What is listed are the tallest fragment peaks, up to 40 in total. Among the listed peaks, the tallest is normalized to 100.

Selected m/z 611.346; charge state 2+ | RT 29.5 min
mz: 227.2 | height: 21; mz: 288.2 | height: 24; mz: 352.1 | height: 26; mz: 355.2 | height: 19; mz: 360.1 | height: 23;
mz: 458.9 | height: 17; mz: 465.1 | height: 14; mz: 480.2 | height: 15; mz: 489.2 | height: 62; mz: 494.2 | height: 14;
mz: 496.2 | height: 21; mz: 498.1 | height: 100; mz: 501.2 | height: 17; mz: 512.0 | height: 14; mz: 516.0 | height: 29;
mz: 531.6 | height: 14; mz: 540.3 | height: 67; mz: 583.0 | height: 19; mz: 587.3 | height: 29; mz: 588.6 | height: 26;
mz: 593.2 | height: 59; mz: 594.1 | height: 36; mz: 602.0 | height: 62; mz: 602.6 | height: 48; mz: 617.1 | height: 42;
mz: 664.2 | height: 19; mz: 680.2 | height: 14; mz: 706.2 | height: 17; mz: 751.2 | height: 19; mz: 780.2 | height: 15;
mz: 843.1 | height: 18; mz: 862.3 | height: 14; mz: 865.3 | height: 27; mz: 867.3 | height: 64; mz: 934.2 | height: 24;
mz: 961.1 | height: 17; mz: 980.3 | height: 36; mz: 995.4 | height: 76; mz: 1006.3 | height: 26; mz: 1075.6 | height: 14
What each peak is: 498.1 [y9++]; 995.4 [y9]; 867.3 [y8]; 602.0 [parent-H2O++]; 617.1 [y6]; 516.0 [y5]; 587.3 [b5-H2O]; 360.1 [y3]; 227.2 [b2]; 355.2 [b3]; 706.2 [b6]; 780.2 [y7]; 862.3 [b8]; 1075.6 [b10]
Top candidate: LIQSYTGVVNK
P(correct): 99%
Modified residues: none; Elemental formula: C55H92N14O17; Theoretical neutral mass: 1220.6765 Da; Intensity explained: 43%; Bond coverage: 7 of 10; Measured neutral mass: 1220.677 Da; Stretches of unproven order: G7-V8, V9-N10

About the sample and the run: The proteins had been digested by trypsin. MS2 spectra: CID, acquired on Orbitrap Fusion Lumos. The fragment scans are low resolution (about ±0.5 m/z).